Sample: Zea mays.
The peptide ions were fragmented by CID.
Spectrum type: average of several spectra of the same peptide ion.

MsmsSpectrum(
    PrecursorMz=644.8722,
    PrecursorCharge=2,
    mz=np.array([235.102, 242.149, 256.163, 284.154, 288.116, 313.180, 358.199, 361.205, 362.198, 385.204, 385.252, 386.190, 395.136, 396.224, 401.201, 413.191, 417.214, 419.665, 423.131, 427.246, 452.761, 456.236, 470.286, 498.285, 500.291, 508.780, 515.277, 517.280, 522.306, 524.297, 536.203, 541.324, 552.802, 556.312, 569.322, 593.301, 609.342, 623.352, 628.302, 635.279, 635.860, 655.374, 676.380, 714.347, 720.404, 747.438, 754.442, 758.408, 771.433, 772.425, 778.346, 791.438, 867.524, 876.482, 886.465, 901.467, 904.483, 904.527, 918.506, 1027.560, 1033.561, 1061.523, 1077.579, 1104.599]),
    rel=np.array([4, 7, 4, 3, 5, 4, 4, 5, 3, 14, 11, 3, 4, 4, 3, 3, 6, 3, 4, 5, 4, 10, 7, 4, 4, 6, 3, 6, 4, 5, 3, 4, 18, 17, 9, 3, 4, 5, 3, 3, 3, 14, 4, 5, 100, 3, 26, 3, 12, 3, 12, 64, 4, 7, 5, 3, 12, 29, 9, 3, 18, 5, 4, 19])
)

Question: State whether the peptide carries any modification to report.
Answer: None.

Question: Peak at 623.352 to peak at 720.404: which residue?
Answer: The gap is 97.052, which matches proline (P), residue mass 97.053.

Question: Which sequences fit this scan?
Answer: ALAELAPTHPIR (near certain, 99%)

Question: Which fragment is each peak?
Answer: 256.16 b3; 385.20 b4; 385.25 y3; 396.22 y7^2+; 427.25 internal LAEL; 452.76 y8^2+; 470.29 a5; 498.29 b5; 508.78 y9-NH3^2+; 517.28 y9^2+; 522.31 y4; 541.32 a6; 552.80 y10^2+; 569.32 b6; 609.34 y11^2+; 623.35 y5; 635.86 precursor-H2O^2+; 720.40 y6; 791.44 y7; 876.48 a9; 886.47 b9-H2O; 904.48 b9; 904.53 y8; 1033.56 y9; 1104.60 y10

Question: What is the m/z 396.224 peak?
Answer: Peak at m/z 396.224, assigned y7^2+: the last 7 residues (APTHPIR), charge 2+.